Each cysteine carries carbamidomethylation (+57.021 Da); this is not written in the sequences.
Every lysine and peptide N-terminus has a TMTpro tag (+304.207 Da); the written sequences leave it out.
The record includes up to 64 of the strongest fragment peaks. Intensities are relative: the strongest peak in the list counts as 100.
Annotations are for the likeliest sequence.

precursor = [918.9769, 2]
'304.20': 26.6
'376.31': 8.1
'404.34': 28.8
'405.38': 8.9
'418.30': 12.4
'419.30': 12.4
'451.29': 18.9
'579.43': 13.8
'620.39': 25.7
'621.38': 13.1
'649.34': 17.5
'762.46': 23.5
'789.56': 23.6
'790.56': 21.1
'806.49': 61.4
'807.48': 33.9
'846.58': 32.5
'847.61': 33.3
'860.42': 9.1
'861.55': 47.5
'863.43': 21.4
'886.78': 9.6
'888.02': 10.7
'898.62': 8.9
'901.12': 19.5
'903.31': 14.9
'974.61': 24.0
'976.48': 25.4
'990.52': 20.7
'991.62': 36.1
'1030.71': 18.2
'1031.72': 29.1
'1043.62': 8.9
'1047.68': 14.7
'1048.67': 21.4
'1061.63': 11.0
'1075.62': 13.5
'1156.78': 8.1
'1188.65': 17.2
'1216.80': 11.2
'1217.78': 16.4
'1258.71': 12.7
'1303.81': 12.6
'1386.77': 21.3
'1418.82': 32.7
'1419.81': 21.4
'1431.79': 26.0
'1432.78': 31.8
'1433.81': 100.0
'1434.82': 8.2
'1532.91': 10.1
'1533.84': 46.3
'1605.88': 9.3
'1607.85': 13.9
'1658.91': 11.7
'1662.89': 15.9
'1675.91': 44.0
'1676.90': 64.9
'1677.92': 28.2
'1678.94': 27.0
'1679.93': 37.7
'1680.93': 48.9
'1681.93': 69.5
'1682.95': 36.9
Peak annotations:
304.20,y2+ +ER
419.30,y3+ +D
863.43,y7+
976.48,y8+ +L
1075.62,y9+ +V
1188.65,y10+ +L
1431.79,y12+ +NE
649.34,b3+ +TNE
762.46,b4+ +L
861.55,b5+ +V
974.61,b6+ +L
1061.63,b7+ +S
1303.81,b9+ +LE
1418.82,b10+ +D
1533.84,b11+ +D
1662.89,b12+ +E
1043.62,b7-H2O+
1156.78,b8-H2O+
1419.81,b10+ iso1
Interpretation: TNELVLSLEDDER, probability 99%
Modified residues: only the fixed ones
Monoisotopic mass: 1835.9437 Da
Intensity explained: 26%
Taxon: Homo sapiens

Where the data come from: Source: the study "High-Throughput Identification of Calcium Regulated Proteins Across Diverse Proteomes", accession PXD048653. The sample was sourced from Homo sapiens. The protease here was trypsin. The instrument in this experiment was Orbitrap Eclipse; ions were fragmented by CID. MS2 resolution: low (0.5 m/z tolerance).